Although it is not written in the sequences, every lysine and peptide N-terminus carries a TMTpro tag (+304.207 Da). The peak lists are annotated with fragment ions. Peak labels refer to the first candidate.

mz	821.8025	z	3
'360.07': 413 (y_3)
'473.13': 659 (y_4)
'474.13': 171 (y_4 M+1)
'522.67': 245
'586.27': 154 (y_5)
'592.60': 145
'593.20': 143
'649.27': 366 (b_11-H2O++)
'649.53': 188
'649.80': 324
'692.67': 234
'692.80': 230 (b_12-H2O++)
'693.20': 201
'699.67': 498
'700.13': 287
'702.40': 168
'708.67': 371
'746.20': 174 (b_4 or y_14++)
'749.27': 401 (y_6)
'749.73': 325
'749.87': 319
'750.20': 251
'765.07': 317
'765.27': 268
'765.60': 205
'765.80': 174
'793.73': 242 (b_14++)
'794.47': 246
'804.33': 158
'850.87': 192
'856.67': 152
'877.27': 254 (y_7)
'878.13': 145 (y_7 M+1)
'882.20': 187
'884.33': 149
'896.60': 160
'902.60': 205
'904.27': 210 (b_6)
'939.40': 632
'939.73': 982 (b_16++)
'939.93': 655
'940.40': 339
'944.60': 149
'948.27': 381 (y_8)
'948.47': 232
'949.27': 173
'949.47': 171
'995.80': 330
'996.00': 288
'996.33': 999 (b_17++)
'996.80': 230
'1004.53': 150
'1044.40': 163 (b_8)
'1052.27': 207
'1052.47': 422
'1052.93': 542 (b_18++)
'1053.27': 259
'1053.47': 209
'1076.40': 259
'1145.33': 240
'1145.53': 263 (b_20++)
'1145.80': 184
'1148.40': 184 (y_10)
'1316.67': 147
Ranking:
1. QVTITGS(-h2o)AASISLAQYLINAR (confidence 20%)
2. QVTIT(-h2o)GSAASISLAQYLINAR (confidence 5%)
Precursor neutral mass: 2462.386 Da

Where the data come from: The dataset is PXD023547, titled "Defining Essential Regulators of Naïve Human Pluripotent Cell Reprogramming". Source organism: Homo sapiens. Recorded for this sample: material: pluripotent stem cell chromatin; extract: anti-PCGF3+5 chromatin immunoprecipitation (RIME). The protease used was trypsin. Spectra were acquired by CID fragmentation; the instrument was Orbitrap Fusion Lumos. The fragment scans are low resolution (about ±0.5 m/z).